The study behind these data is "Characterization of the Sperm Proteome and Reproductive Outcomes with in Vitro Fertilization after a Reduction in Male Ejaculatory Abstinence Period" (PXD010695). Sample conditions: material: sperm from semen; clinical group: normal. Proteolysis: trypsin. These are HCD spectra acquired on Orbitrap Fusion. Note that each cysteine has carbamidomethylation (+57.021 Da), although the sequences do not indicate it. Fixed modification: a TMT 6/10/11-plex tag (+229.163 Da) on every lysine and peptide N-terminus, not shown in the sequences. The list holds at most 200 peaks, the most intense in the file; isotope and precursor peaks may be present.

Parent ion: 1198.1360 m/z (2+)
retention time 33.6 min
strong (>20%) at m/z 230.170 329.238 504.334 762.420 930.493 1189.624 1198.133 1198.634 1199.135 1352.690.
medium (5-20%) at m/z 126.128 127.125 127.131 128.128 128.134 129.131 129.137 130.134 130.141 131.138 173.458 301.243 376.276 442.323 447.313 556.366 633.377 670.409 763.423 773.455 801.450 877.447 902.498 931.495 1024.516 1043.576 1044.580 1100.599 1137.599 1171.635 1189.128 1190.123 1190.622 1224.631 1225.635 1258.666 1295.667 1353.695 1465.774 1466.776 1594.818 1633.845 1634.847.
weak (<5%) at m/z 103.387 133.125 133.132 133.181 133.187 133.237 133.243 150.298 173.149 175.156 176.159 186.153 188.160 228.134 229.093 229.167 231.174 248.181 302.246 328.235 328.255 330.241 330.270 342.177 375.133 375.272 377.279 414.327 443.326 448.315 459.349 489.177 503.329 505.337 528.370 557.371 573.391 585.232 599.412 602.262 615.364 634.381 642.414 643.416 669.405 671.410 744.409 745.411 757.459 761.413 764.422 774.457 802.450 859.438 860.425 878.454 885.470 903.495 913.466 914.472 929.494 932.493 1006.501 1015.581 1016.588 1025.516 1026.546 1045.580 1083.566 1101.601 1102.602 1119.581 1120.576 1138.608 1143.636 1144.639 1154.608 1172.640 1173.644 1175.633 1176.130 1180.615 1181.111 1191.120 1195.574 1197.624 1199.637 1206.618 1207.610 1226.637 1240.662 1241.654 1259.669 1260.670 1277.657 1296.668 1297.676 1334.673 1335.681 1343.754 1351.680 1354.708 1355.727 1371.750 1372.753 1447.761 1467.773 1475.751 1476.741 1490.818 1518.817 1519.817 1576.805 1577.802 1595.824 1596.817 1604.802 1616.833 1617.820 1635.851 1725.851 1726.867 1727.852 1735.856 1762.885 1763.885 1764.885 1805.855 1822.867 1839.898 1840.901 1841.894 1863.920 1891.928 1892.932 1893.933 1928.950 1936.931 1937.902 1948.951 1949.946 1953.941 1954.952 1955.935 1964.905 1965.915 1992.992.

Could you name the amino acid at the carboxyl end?
K = lysine.

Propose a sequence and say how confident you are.
VLNNMEIGASLFDEEGAK (99%)

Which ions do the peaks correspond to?
1198.133 [prec^2+]; 1198.634 [prec^2+ isotope]; 1199.135 [prec^2+ 2nd isotope]; 230.170 [cleaved tag]; 930.493 [b6]; 329.238 [b1]; 762.420 [y5]; 1352.690 [y11]; 1189.624 [prec-NH3^2+]; 504.334 [y3]; 126.128 [reporter]; 128.134 [reporter]; 1190.123 [prec-NH3^2+ isotope]; 127.125 [reporter]; 1043.576 [b7]; 670.409 [b4]; 127.131 [reporter]; 376.276 [y1]; 129.131 [reporter]; 1353.695 [y11 isotope]; 301.243 [a1]; 442.323 [b2]; 931.495 [b6 isotope]; 801.450 [b5]; 556.366 [b3]; 1224.631 [y9]; 128.128 [reporter]; 131.138 [reporter]; 129.137 [reporter]; 1465.774 [y12]; 1024.516 [y7]; 633.377 [y4]; 877.447 [y6]; 1171.635 [b9]; 1190.622 [prec-NH3^2+ 2nd isotope]; 1100.599 [b8]; 1044.580 [b7 isotope]; 1633.845 [b13]; 130.134 [reporter]; 1189.128 [prec-H2O^2+]; 130.141 [reporter]; 1137.599 [y8]; 902.498 [a6]; 1466.776 [y12 isotope]; 1258.666 [b10]; 1634.847 [b13 isotope]; 1594.818 [y13]; 763.423 [y5 isotope]; 1225.635 [y9 isotope]; 447.313 [y2]; 1295.667 [y10]; 773.455 [a5]; 744.409 [y5-H2O]; 1199.637 [prec^2+ 3rd isotope]; 671.410 [b4 isotope]; 642.414 [a4]; 1354.708 [y11 2nd isotope]; 1101.601 [b8 isotope]; 1725.851 [y14]; 1595.824 [y13 isotope]; 1172.640 [b9 isotope]; 1953.941 [y16]; 802.450 [b5 isotope]; 1025.516 [y7 isotope]; 1371.750 [b11]; 505.337 [y3 isotope]; 1015.581 [a7]; 1296.668 [y10 isotope]; 1954.952 [y16 isotope]; 932.493 [b6 2nd isotope]; 557.371 [b3 isotope]; 1259.669 [b10 isotope]; 330.241 [b1 isotope]; 1839.898 [y15]; 1026.546 [b7-NH3]; 1138.608 [y8 isotope]; 913.466 [b6-NH3]; 903.495 [a6 isotope]; 878.454 [y6 isotope]; 1518.817 [b12]; 1726.867 [y14 isotope]; 414.327 [a2]; 1576.805 [y13-H2O]; 231.174 [cleaved tag isotope]; 1045.580 [b7 2nd isotope]; 1372.753 [b11 isotope]; 1891.928 [b15]; 443.326 [b2 isotope]; 615.364 [y4-H2O]; 774.457 [a5 isotope]; 1635.851 [b13 2nd isotope]; 377.279 [y1 isotope]; 1840.901 [y15 isotope]; 634.381 [y4 isotope]; 1892.932 [b15 isotope]; 1334.673 [y11-H2O]; 1143.636 [a9]; 1762.885 [b14]; 1763.885 [b14 isotope]; 1467.773 [y12 2nd isotope]; 528.370 [a3]; 1519.817 [b12 isotope]; 1083.566 [b8-NH3]; 1173.644 [b9 2nd isotope]; 1016.588 [a7 isotope]; 1616.833 [b13-NH3]; 1240.662 [b10-H2O]; 914.472 [b6-NH3 isotope]; 1577.802 [y13-H2O isotope]; 1260.670 [b10 2nd isotope]; 1154.608 [b9-NH3]; 1596.817 [y13 2nd isotope]; 1948.951 [b16]; 1226.637 [y9 2nd isotope]; 1102.602 [b8 2nd isotope]; 643.416 [a4 isotope]; 745.411 [y5-H2O isotope]; 1936.931 [y16-NH3]; 448.315 [y2 isotope]; 1120.576 [y8-NH3]; 302.246 [a1 isotope]; 1335.681 [y11-H2O isotope]; 1144.639 [a9 isotope]; 1447.761 [y12-H2O]; 1277.657 [y10-H2O]; 1297.676 [y10 2nd isotope]; 342.177 [int(LNN)]; 1822.867 [y15-NH3]; 1206.618 [y9-H2O]; 1893.933 [b15 2nd isotope]; 1191.120 [prec-NH3^2+ 3rd isotope]; 860.425 [y6-NH3]; 1841.894 [y15 2nd isotope]; 1343.754 [a11]; 229.093 [int(NN)]; 859.438 [y6-H2O]; 764.422 [y5 2nd isotope]; 1949.946 [b16 isotope]; 1490.818 [a12]; 489.177 [int(NNME)]; 1764.885 [b14 2nd isotope]; 1006.501 [y7-H2O]; 1119.581 [y8-H2O]; 375.133 [int(NME)]; 228.134 [int(LN)]

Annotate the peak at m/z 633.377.
The identity of the m/z 633.377 peak is y4: the last 4 residues (EGAK), charge 1+.

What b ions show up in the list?
b1, b2, b3, b4, b5, b6, b7, b8, b9, b10, b11, b12, b13, b14, b15 and b16.